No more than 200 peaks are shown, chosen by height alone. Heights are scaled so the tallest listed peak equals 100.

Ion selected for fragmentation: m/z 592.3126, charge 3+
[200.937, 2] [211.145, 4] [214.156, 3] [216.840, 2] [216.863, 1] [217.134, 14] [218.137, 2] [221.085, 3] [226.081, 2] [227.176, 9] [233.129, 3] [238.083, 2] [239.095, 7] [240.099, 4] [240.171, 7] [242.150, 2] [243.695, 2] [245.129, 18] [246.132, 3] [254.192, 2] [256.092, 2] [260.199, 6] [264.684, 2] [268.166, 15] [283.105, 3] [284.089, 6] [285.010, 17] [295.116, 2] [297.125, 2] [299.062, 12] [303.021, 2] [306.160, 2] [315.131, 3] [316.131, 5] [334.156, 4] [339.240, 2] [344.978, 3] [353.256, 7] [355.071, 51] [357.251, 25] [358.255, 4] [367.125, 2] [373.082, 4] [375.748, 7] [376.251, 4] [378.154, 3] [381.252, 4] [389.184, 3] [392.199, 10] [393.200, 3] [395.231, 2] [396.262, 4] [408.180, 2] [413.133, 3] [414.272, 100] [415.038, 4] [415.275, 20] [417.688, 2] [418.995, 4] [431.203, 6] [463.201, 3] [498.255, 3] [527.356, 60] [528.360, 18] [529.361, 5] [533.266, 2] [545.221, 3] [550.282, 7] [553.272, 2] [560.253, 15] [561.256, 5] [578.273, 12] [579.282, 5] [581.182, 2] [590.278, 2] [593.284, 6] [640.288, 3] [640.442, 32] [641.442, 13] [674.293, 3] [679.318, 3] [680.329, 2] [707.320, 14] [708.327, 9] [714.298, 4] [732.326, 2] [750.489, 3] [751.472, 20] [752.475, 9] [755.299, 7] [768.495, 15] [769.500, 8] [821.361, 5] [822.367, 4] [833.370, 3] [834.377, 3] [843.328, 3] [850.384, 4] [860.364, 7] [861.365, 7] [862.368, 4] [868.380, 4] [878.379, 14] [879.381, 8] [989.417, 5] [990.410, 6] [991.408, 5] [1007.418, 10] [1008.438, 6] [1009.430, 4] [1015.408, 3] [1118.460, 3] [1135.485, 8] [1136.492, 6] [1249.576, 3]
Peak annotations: y_2 260.199 | y_3 357.251 | y_4 414.272 | y_5 527.356 | y_6 640.442 | y_7 768.495 | b_2 245.129 | b_3 392.199 | b_4 578.273 | b_5 707.320 | b_6 821.361 | b_7 878.379 | b_8 1007.418 | b_9 1135.485 | y_3-H2O 339.240 | y_4-H2O 396.262 | y_7-NH3 751.472 | b_7-H2O 860.364 | b_8-H2O 989.417 | b_8-NH3 990.410 | b_9-NH3 1118.460 | a_2 217.134 | a_4 550.282 | a_7 850.384 | int(PL) 211.145 | int(QL-CO) 214.156 | int(LI) 227.176 | int(QL) 242.150 | int(IGP) 268.166 | int(FW-CO) 306.160 | int(GEQ) 315.131 | int(WE) 316.131 | int(FW) 334.156 | int(LIGP) 381.252 | int(FWE) 463.201 | int(PFWE) 560.253 | int(PFWEN) 674.293 | a_2 13C 218.137 | b_2 13C 246.132 | y_3 13C 358.255 | b_3 13C 393.200 | y_4 13C 415.275 | y_5 13C 528.360 | y_5 13C2 529.361 | int(PFWE) 13C 561.256 | b_4 13C 579.282 | y_6 13C 641.442 | b_5 13C 708.327 | y_7-NH3 13C 752.475 | y_7 13C 769.500 | b_6 13C 822.367 | b_7-H2O 13C 861.365 | b_7-H2O 13C2 862.368 | b_7 13C 879.381 | b_8-NH3 13C 991.408 | b_9 13C 1136.492
Proposed peptide: FPFWENGEQLIGPLK (almost certain, 98%)
Chemical formula: C86H123N19O22; Monoisotopic mass: 1773.9090 Da; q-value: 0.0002; Source protein: Arylphorin (LOC113516268, Q24995); Position in protein: 245-259; Organism: Galleria mellonella; Measured neutral mass: 1773.916 Da

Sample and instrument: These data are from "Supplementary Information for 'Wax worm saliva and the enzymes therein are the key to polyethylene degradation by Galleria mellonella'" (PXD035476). The specimen is from Galleria mellonella. Sample conditions: material: saliva; time: larva; medium: beeswax. The protease used was trypsin. MS used: Q Exactive HF.